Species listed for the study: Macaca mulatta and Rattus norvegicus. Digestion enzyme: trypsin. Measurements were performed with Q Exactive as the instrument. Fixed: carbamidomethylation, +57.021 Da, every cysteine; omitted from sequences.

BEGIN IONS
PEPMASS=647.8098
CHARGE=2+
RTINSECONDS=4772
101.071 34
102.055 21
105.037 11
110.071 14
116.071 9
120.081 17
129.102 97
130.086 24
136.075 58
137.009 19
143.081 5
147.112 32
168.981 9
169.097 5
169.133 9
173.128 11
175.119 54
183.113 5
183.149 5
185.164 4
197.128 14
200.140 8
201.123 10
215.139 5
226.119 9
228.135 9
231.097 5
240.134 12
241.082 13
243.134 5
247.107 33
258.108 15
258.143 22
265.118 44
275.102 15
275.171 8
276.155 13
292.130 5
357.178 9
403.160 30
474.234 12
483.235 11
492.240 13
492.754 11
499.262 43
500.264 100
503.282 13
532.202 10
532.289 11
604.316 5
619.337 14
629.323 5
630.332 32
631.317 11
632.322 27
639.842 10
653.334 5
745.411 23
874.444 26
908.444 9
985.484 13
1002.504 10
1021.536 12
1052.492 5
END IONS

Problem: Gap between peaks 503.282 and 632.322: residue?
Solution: It works out to 129.040, which fits glutamate (E) (residue mass 129.043).

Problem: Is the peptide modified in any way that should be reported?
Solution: Modifications to report: none.

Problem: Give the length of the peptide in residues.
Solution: It has 10 residues.

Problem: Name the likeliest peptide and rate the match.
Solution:
  EYQEIENLEK | 0.99

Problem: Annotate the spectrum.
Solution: imm(Q) = 101.071, a1 = 102.055, y1-H2O = 129.102, y1-NH3 = 130.086, imm(Y) = 136.075, y1 = 147.112, y2-H2O = 258.143, a2 = 265.118, b2-H2O = 275.102, y2 = 276.155, int. IEN = 357.178, b3-H2O = 403.160, y8-H2O++ = 492.754, y4 = 503.282, b4-H2O = 532.202, y5 = 632.322, y6 = 745.411, y7 = 874.444, y8-NH3 = 985.484, y8 = 1002.504